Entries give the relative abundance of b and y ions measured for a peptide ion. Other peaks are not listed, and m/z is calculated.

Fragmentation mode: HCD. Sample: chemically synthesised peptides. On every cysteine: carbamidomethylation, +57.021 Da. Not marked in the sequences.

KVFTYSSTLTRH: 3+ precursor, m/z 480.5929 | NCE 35
156.077 <41> "y1"
207.116 <5> "y3^2+"
228.171 <7> "b2"
263.658 <16> "y4^2+"
312.178 <13> "y2"
314.182 <16> "y5^2+"
357.698 <10> "y6^2+"
363.695 <2> "b6^2+"
375.239 <7> "b3"
401.214 <8> "y7^2+"
413.226 <100> "y3"
476.287 <31> "b4"
482.746 <9> "y8^2+"
526.310 <92> "y4"
533.270 <9> "y9^2+"
606.804 <12> "y10^2+"
627.357 <58> "y5"
639.350 <20> "b5"
656.338 <3> "y11^2+"
714.389 <55> "y6"
726.382 <7> "b6"
801.421 <54> "y7"
813.414 <4> "b7"
914.462 <4> "b8"
964.485 <23> "y8"
1065.532 <12> "y9"
1212.601 <1> "y10"

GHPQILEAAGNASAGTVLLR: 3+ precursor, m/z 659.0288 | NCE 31
175.119 <16> "y1"
195.088 <18> "b2"
401.287 <9> "y3"
423.727 <15> "b8^2+"
500.355 <12> "y4"
533.283 <16> "b5"
601.403 <9> "y5"
658.425 <100> "y6"
729.462 <45> "y7"
775.410 <10> "b7"
816.494 <61> "y8"
846.447 <22> "b8"
887.531 <14> "y9"
917.484 <14> "b9"
974.505 <11> "b10"
1058.595 <10> "y11"

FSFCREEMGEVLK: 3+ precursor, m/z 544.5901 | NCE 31
147.113 <26> "y1"
235.108 <17> "b2"
260.197 <18> "y2"
273.168 <2> "y5^2+"
359.265 <5> "y3"
545.329 <42> "y5"
545.782 <4> "y9^2+"
625.797 <24> "y10^2+"
676.370 <8> "y6"
699.331 <80> "y11^2+"
742.847 <100> "y12^2+"
934.455 <2> "y8"

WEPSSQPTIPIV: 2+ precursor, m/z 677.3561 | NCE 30
118.086 <6> "y1"
231.170 <11> "y2"
316.129 <14> "b2"
328.223 <100> "y3"
639.408 <13> "y6"
715.305 <15> "b6"
913.405 <4> "b8"
1026.489 <14> "b9"

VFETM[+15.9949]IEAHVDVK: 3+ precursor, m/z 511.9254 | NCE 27
147.113 <22> "y1"
246.181 <94> "y2"
247.144 <52> "b2"
299.171 <1> "y5^2+"
334.690 <2> "y6^2+"
361.208 <12> "y3"
376.187 <5> "b3"
455.753 <5> "y8^2+"
460.277 <9> "y4"
477.234 <1> "b4"
529.271 <20> "y9^2+"
579.795 <64> "y10^2+"
587.284 <1> "b10^2+"
597.336 <15> "y5"
624.270 <1> "b5"
644.316 <100> "y11^2+"
668.373 <25> "y6"
717.850 <98> "y12^2+"
737.354 <1> "b6"
797.415 <31> "y7"
910.499 <20> "y8"
1057.535 <6> "y9"
1074.492 <2> "b9"
1158.582 <5> "y10"
1288.588 <3> "b11"

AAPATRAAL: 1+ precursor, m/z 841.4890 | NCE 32
240.134 <20> "b3"
311.171 <11> "b4"
412.219 <9> "b5"
430.277 <13> "y4"
531.325 <6> "y5"
568.320 <100> "b6"
639.357 <27> "b7"
699.415 <32> "y7"
710.394 <35> "b8"

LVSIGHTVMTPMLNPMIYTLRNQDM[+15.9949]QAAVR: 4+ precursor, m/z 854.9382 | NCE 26
175.119 <5> "y1"
213.160 <11> "b2"
300.192 <2> "b3"
469.760 <2> "b9^2+"
520.284 <5> "b10^2+"
568.810 <10> "b11^2+"
602.796 <2> "y10^2+"
607.356 <2> "b6"
634.331 <7> "b12^2+"
641.657 <34> "y16^3+"
659.338 <3> "y11^2+"
679.672 <4> "y17^3+"
690.873 <5> "b13^2+"
691.356 <12> "y6"
708.404 <6> "b7"
709.862 <8> "y12^2+"
747.894 <5> "b14^2+"
791.394 <36> "y13^2+"
793.397 <19> "y20^3+"
796.420 <3> "b15^2+"
806.383 <3> "y7"
807.472 <7> "b8"
828.437 <3> "b22^3+"
847.936 <29> "y14^2+"
909.466 <3> "b24^3+"
913.456 <17> "y15^2+"
938.513 <13> "b9"
961.982 <100> "y16^2+"
1019.004 <32> "y17^2+"
1039.560 <28> "b10"
1048.522 <4> "b28^3+"
1075.546 <14> "y18^2+"
1081.545 <9> "b29^3+"
1141.066 <6> "y19^2+"
1189.593 <10> "y20^2+"
1267.654 <19> "b12"
1380.738 <5> "b13"
1494.781 <8> "b14"

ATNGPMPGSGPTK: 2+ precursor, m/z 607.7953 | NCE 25
147.113 <7> "y1"
173.092 <13> "b2"
287.135 <6> "b3"
344.156 <28> "b4"
345.213 <3> "y3"
402.235 <6> "y4"
436.221 <19> "y9^2+"
464.731 <11> "y10^2+"
489.267 <3> "y5"
521.753 <42> "y11^2+"
546.288 <6> "y6"
643.341 <100> "y7"
774.381 <7> "y8"
813.356 <1> "b9"
871.434 <62> "y9"
928.456 <46> "y10"
1042.499 <21> "y11"
1068.478 <1> "b12"

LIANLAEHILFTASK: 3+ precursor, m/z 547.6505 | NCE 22
147.113 <1> "y1"
227.175 <14> "b2"
234.145 <1> "y2"
298.213 <1> "b3"
305.182 <1> "y3"
406.230 <1> "y4"
412.255 <1> "b4"
431.743 <1> "b8^2+"
458.766 <1> "y8^2+"
488.285 <1> "b9^2+"
523.287 <1> "y9^2+"
525.340 <1> "b5"
544.827 <1> "b10^2+"
553.298 <1> "y5"
558.806 <4> "y10^2+"
596.377 <1> "b6"
615.348 <2> "y11^2+"
666.382 <1> "y6"
672.370 <7> "y12^2+"
707.888 <100> "y13^2+"
764.430 <9> "y14^2+"
779.466 <1> "y7"
862.478 <1> "b8"
916.525 <1> "y8"
975.562 <1> "b9"
1045.568 <1> "y9"
1116.605 <1> "y10"

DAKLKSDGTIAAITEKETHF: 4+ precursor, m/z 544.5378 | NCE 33
166.086 <100> "y1"
187.071 <25> "b2"
303.145 <31> "y2"
315.166 <11> "b3"
322.192 <14> "b6^2+"
331.169 <13> "y5^2+"
379.706 <19> "b7^2+"
395.690 <4> "y6^2+"
404.193 <24> "y3"
420.559 <4> "y11^3+"
428.250 <21> "b4"
446.214 <28> "y7^2+"
458.740 <8> "b9^2+"
462.593 <4> "b14^3+"
502.756 <17> "y8^2+"
533.235 <15> "y4"
538.275 <31> "y9^2+"
550.801 <25> "b11^2+"
556.345 <5> "b5"
573.793 <66> "y10^2+"
583.300 <6> "y16^3+"
586.320 <27> "b12^2+"
620.995 <10> "y17^3+"
630.335 <25> "y11^2+"
642.862 <4> "b13^2+"
643.377 <6> "b6"
661.330 <29> "y5"
663.693 <14> "y18^3+"
709.370 <13> "y13^2+"
758.404 <6> "b7"
766.883 <4> "y14^2+"
790.373 <18> "y6"
810.399 <8> "y15^2+"
874.447 <5> "y16^2+"
891.421 <36> "y7"
916.473 <9> "b9"
1004.505 <9> "y8"
1005.529 <5> "b19^2+"
1075.542 <5> "y9"
1146.579 <4> "y10"
1171.632 <4> "b12"